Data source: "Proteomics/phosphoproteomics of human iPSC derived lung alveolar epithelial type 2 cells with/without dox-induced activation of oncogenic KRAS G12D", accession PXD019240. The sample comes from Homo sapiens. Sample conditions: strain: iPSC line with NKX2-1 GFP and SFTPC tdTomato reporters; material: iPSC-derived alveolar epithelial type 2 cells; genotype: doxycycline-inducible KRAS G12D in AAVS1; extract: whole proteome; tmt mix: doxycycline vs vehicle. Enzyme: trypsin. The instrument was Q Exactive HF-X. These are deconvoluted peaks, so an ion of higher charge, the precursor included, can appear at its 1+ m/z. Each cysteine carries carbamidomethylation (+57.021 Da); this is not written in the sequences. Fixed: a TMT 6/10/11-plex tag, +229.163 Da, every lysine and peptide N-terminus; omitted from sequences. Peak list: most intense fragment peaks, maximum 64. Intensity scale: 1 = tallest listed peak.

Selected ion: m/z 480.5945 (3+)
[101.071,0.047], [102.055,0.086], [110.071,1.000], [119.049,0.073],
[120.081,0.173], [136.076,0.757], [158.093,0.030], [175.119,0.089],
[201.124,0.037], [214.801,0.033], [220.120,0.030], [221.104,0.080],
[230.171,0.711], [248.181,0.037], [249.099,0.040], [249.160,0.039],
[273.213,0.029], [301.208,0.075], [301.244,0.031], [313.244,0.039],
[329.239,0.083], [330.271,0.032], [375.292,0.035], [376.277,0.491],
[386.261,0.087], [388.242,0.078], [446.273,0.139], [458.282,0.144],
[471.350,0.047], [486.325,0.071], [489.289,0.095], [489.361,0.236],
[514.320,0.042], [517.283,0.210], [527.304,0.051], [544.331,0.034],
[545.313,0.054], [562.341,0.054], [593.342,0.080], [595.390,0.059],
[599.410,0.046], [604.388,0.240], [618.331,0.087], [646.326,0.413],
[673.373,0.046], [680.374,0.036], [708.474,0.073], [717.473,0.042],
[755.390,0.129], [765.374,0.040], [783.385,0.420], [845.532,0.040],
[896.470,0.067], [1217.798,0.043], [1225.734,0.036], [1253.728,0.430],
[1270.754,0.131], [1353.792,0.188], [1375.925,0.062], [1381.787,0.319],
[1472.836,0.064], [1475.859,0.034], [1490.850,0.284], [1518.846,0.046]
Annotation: 101.071 is imm. Q, 102.055 is imm. E, 120.081 is imm. F, 158.093 is y1-NH3, 175.119 is y1, 230.171 is tag ion, 301.244 is a1, 329.239 is b1, 446.273 is y4, 458.282 is b2, 527.304 is b3-H2O, 545.313 is b3, 593.342 is y5, 673.373 is b4, 680.374 is y6
Peptide: VESQSSFGTLR
How sure: probable, 90%
Mods: only the fixed ones
Explained intensity: 20%
Cleavages seen: 8 of 10
From protein: Gasdermin-E (GSDME, O60443)
Residues: 109-119
Measured neutral mass: 1438.762 Da